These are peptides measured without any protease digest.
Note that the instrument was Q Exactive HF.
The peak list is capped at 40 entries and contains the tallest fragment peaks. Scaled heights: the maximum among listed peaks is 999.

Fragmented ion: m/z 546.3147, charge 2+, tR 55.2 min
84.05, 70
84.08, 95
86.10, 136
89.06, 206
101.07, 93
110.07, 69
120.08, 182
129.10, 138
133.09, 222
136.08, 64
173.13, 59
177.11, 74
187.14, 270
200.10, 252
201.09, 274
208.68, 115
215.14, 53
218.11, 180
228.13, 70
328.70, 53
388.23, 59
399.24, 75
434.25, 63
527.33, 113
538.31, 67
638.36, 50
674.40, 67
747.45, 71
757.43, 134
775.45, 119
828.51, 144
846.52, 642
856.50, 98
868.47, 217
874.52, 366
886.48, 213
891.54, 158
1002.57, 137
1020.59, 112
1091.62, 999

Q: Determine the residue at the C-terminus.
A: Alanine [A].

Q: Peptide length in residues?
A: 9 residues long.

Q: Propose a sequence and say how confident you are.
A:
#1 REIKFTVQA, 99%

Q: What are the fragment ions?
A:
- 84.05: immonium E-H2O
- 84.08: immonium K-NH3
- 86.10: immonium L/I
- 101.07: immonium Q
- 120.08: immonium F
- 200.10: y2-H2O
- 201.09: y2-NH3
- 218.11: y2
- 328.70: b5-H2O^2
- 388.23: b6^2
- 399.24: b3
- 527.33: b4
- 674.40: b5
- 747.45: a6
- 757.43: b6-H2O
- 775.45: b6
- 846.52: a7
- 856.50: b7-H2O
- 874.52: b7
- 1002.57: b8
- 1091.62: precursor

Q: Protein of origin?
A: Lathosterol oxidase (SC5D, O75845), residues 75 to 83.

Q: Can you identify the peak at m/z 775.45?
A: Ion: b6. m/z: 775.45. Corresponds to the first 6 residues (REIKFT), charge 1+.

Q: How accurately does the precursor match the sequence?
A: Calculated m/z 546.3140 implies an error of +1.2 ppm.